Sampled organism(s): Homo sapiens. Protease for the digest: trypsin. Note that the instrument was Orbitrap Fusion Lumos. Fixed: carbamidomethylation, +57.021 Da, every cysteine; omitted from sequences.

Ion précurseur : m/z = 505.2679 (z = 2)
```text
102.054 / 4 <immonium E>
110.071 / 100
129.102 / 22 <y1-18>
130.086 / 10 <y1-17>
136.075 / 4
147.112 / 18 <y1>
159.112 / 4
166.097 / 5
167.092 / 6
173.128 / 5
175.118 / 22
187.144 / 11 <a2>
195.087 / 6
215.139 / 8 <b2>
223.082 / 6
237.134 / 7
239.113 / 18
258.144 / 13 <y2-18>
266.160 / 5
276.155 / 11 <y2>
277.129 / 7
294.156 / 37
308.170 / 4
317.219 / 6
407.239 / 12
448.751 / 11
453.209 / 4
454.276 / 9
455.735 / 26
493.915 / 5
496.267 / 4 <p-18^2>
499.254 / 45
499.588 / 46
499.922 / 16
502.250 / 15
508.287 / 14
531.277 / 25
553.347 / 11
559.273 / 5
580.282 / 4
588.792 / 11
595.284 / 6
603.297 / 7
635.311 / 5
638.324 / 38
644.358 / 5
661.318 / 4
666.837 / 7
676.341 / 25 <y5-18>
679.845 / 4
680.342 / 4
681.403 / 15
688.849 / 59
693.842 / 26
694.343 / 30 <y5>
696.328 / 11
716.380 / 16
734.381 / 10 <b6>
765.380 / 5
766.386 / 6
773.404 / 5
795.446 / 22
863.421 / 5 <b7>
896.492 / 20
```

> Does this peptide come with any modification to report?
No, there is none to report.

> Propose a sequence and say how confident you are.
TITDFREK (0.95)